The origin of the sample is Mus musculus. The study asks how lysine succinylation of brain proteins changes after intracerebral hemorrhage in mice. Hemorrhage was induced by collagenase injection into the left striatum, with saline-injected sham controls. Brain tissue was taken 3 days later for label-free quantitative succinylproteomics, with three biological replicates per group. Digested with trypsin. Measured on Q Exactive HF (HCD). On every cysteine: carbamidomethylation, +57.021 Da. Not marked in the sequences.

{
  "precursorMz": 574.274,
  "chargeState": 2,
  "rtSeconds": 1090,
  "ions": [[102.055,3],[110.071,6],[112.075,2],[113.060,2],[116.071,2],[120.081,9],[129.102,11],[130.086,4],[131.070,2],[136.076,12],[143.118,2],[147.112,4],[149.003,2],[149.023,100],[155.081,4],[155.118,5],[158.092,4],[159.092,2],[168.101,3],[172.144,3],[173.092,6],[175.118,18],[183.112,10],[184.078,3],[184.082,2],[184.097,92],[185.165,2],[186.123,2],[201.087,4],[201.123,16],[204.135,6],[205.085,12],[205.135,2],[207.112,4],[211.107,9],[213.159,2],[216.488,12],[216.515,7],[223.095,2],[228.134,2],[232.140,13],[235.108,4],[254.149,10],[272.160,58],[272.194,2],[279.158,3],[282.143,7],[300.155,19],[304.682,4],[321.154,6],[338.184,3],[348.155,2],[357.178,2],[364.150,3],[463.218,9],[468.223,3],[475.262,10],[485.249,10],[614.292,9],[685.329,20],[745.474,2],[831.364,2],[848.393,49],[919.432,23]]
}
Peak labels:
mz,ion
175.118,y1 +R
338.184,y2 +Y
485.249,y3 +F
614.292,y4 +E
685.329,y5 +A
848.393,y6 +Y
919.432,y7 +A
300.155,b2 +K[Succinyl]A
463.218,b3 +Y
158.092,y1-NH3
321.154,y2-NH3
468.223,y3-NH3
831.364,y6-NH3
282.143,b2-H2O
201.123,a1
272.160,a2
173.092,internal AE-CO
201.087,internal AE
207.112,internal AY-CO
235.108,internal AY
348.155,internal AEF
364.150,internal YAE
102.055,immonium E
120.081,immonium F
136.076,immonium Y
Best hit: K[Succinyl]AYAEFYR (confidence 99%)
Modifications: succinylation on K1; Monoisotopic mass: 1146.5346 Da; Bond coverage: 7 of 7; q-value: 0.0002; Protein: Cytochrome c oxidase subunit 6C (Cox6c, Q9CPQ1); Residues: 48-55; Observed mass: 1146.533 Da; Order taken from the database: none